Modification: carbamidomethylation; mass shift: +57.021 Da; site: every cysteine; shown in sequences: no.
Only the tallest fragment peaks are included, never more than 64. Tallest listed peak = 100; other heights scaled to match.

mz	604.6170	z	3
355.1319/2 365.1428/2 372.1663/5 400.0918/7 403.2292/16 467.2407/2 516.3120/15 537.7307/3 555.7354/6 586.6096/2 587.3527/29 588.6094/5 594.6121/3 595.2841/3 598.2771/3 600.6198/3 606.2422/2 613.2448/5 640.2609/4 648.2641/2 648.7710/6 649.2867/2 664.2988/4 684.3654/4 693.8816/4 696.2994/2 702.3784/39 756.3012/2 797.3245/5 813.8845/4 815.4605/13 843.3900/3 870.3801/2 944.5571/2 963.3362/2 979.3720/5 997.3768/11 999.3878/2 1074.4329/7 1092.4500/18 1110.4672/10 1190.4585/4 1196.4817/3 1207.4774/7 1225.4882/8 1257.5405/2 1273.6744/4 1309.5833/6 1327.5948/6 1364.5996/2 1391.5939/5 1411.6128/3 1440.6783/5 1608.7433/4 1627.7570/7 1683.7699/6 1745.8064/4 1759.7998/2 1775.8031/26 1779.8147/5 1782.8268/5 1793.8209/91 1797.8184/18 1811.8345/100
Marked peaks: none
Peptide: not identified

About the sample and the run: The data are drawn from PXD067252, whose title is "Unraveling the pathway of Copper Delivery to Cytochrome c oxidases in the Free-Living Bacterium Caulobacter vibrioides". Sample origin: Caulobacter vibrioides NA1000. Washed cell pellets lysed by pressure disruption with 0.01% SDS; FASP with DTT/iodoacetamide and overnight trypsin digestion; nanoElute C18 25 cm nano-LC coupled to timsTOF Pro, DDA-PASEF, Mascot search. The sample: strain: NA1000; material: whole cells. Proteins were subjected to digestion with trypsin. Run on timsTOF Pro.